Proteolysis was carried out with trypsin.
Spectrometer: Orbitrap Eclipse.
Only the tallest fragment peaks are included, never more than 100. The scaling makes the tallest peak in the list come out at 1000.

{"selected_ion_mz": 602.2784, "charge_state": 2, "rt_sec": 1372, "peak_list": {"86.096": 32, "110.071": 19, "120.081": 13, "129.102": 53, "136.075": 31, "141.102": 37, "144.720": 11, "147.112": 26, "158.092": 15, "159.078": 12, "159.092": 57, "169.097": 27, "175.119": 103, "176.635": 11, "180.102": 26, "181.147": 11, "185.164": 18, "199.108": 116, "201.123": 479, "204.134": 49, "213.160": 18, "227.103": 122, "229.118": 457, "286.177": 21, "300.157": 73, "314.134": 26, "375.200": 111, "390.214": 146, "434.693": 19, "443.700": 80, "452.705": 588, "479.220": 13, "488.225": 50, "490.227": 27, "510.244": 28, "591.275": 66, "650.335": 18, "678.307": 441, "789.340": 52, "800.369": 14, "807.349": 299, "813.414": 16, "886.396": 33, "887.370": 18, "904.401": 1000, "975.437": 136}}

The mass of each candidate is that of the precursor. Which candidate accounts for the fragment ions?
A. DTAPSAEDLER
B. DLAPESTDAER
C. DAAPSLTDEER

Best fit: B

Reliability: very strong
Peak labels:
175.12  y1
375.20  y3
490.23  y4
591.28  y5
678.31  y6
807.35  y7
904.40  y8
452.71  y8^2+
975.44  y9
488.23  y9^2+
229.12  b2
300.16  b3
158.09  y1-NH3
789.34  y7-H2O
886.40  y8-H2O
887.37  y8-NH3
443.70  y8-H2O^2+
479.22  y9-H2O^2+
201.12  a2
141.10  int AP-CO
169.10  int AP
199.11  int PE-CO
227.10  int PE
314.13  int PES
86.10  imm. L/I